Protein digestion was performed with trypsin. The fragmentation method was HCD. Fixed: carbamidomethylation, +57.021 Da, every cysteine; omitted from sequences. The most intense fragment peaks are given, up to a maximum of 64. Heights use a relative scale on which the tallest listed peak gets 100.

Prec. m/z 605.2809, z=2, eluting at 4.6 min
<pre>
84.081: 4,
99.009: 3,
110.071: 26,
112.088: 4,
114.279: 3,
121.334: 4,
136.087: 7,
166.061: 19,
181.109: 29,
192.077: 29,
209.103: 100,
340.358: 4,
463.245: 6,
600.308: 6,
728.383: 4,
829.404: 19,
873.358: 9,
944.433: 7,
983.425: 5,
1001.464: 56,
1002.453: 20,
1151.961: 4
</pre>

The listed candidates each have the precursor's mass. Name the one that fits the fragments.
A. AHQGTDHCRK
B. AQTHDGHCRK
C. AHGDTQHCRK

AHGDTQHCRK, candidate C.

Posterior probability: 0.99
Fragment assignments: 463.245 y3, 600.308 y4, 829.404 y6, 944.433 y7, 1001.464 y8, 209.103 b2, 181.109 a2, 84.081 immonium K-NH3, 110.071 immonium H, 112.088 immonium R-NH3